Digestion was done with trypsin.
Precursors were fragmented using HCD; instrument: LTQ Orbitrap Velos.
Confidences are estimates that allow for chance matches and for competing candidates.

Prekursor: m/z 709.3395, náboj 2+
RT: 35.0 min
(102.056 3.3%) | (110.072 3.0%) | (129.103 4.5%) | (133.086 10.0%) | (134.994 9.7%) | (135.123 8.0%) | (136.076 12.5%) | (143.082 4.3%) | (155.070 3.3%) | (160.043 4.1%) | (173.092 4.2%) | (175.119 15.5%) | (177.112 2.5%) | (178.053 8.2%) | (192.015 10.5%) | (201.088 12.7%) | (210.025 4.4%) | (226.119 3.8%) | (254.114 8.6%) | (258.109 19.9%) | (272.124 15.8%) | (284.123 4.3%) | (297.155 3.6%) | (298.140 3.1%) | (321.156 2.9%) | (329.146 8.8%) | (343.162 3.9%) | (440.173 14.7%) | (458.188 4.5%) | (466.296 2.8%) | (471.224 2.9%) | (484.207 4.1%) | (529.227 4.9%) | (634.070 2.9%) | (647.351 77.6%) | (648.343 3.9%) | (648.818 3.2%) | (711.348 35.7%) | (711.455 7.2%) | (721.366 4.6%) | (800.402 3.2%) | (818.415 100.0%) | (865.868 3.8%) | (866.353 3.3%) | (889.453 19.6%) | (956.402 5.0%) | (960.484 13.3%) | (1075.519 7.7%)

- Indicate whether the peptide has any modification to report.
  No, nothing to report.

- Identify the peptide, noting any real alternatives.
  * EAAADAAPGPSASFR, probability 99%

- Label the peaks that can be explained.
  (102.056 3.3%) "a1" | (110.072 3.0%) "n/a" | (129.103 4.5%) "n/a" | (133.086 10.0%) "n/a" | (134.994 9.7%) "n/a" | (135.123 8.0%) "n/a" | (136.076 12.5%) "n/a" | (143.082 4.3%) "int AA" | (155.070 3.3%) "n/a" | (160.043 4.1%) "n/a" | (173.092 4.2%) "a2" | (175.119 15.5%) "y1" | (177.112 2.5%) "n/a" | (178.053 8.2%) "n/a" | (192.015 10.5%) "n/a" | (201.088 12.7%) "b2" | (210.025 4.4%) "n/a" | (226.119 3.8%) "int APG" | (254.114 8.6%) "b3-H2O" | (258.109 19.9%) "int AAD" | (272.124 15.8%) "b3" | (284.123 4.3%) "n/a" | (297.155 3.6%) "int AAPG" | (298.140 3.1%) "n/a" | (321.156 2.9%) "n/a" | (329.146 8.8%) "int AAAD" | (343.162 3.9%) "b4" | (440.173 14.7%) "b5-H2O" | (458.188 4.5%) "b5" | (466.296 2.8%) "n/a" | (471.224 2.9%) "n/a" | (484.207 4.1%) "n/a" | (529.227 4.9%) "b6" | (634.070 2.9%) "n/a" | (647.351 77.6%) "n/a" | (648.343 3.9%) "n/a" | (648.818 3.2%) "n/a" | (711.348 35.7%) "n/a" | (711.455 7.2%) "n/a" | (721.366 4.6%) "y7" | (800.402 3.2%) "y8-H2O" | (818.415 100.0%) "y8" | (865.868 3.8%) "n/a" | (866.353 3.3%) "n/a" | (889.453 19.6%) "y9" | (956.402 5.0%) "n/a" | (960.484 13.3%) "y10" | (1075.519 7.7%) "y11"